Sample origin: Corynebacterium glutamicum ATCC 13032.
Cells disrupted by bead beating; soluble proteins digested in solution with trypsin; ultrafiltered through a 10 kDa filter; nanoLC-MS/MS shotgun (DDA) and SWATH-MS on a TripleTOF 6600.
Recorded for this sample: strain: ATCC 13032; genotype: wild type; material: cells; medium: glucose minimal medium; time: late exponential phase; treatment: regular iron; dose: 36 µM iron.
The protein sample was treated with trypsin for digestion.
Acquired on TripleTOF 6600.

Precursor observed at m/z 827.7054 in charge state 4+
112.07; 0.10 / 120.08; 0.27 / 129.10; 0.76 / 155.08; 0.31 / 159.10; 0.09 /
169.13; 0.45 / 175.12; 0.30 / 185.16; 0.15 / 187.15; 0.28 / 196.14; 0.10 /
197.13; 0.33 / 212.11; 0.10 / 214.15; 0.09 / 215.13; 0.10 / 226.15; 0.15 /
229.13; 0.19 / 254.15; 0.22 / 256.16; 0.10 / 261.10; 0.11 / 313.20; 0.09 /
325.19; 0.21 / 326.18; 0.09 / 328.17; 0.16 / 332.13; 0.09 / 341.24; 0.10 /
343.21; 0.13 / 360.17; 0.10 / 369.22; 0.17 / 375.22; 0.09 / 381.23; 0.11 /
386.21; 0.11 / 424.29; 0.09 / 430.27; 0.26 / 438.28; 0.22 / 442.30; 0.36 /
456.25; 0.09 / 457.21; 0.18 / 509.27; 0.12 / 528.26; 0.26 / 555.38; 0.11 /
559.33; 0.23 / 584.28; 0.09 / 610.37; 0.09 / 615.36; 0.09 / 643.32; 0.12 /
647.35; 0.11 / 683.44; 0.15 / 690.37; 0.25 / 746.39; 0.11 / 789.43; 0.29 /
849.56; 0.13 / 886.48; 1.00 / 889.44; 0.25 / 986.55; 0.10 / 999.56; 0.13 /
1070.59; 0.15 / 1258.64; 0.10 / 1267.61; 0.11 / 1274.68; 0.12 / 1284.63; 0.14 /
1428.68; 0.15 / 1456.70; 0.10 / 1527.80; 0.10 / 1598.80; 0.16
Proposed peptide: TLKVIQPVEATDRFSPTTPGVALPVMEAIAR
Reliability: probable
Mods: none; Monoisotopic mass: 3306.8010 Da; Precursor error: -2.6 ppm; Explained intensity: 45%; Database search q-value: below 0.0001; From protein: Acetyl-CoA carboxylase beta subunit (Cgl0831, H7C6C3); Residues: 228-258; Taxon: Corynebacterium glutamicum; Measured neutral mass: 3306.792 Da; Stretches of unproven order: T1-V4, P7-V21, A28-A30
Interpreted peaks: {"imm F": 120.08, "y1": 175.12, "a2": 187.15, "b2-H2O": 197.13, "y2-NH3": 229.13, "internal PGV": 254.15, "internal QPV": 325.19, "internal MEA": 332.13, "y7-H2O(2+)": 386.21, "b4-H2O": 424.29, "y4": 430.27, "b4": 442.30, "internal PVME": 457.21, "b5": 555.38, "y5": 559.33, "b6": 683.44, "y6": 690.37, "y7": 789.43, "y8": 886.48, "y9": 999.56, "y10": 1070.59}